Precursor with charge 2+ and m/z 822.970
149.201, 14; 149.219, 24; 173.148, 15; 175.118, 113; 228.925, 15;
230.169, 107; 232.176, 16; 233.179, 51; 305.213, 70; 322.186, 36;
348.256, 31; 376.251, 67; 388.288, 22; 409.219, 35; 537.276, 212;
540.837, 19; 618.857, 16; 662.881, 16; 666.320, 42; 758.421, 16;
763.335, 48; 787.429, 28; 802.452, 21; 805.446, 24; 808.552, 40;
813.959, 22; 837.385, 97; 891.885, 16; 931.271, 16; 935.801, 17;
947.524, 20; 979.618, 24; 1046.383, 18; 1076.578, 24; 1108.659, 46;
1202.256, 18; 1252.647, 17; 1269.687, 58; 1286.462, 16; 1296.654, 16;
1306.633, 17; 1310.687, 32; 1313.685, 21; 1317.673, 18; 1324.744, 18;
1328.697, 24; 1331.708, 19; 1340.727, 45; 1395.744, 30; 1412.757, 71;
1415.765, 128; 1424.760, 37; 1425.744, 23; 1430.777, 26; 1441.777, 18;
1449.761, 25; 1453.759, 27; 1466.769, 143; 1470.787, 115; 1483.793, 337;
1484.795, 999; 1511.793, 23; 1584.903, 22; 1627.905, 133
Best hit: (tmtpro)-AK(tmtpro)GNEQSFR (firm)
Modifications: a TMTpro tag on the N-terminus and a TMTpro tag on K2
Formula: C59[13C]14H119N17[15N]4O21
Bond coverage: 7 of 8
Precursor neutral mass: 1643.925 Da
Order not shown by the fragments: G3-N4
Annotation: 175.118 is y(1) | 305.213 is cleaved tag | 322.186 is y(2) | 348.256 is a(1) | 376.251 is b(1) | 409.219 is y(3) | 537.276 is y(4) | 618.857 is b(6)++ | 666.320 is y(5) | 763.335 is y(6)-NH3 | 808.552 is b(2) | 813.959 is parent-H2O++ | 837.385 is y(7) | 979.618 is b(4) | 1108.659 is b(5) | 1252.647 is y(8)-NH3 | 1269.687 is y(8)

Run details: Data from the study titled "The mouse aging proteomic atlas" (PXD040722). Sampled organism(s): Mus musculus. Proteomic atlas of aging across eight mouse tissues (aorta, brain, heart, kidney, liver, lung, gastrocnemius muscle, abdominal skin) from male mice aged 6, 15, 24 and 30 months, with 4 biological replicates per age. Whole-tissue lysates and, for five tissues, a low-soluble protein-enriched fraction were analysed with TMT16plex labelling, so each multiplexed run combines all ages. Experimental condition: strain: C57BL/6J; genotype: wild type; mixed in run: ages 6, 15, 24 and 30 months. Digestion was done with trypsin. Spectrometer: Orbitrap Fusion Lumos.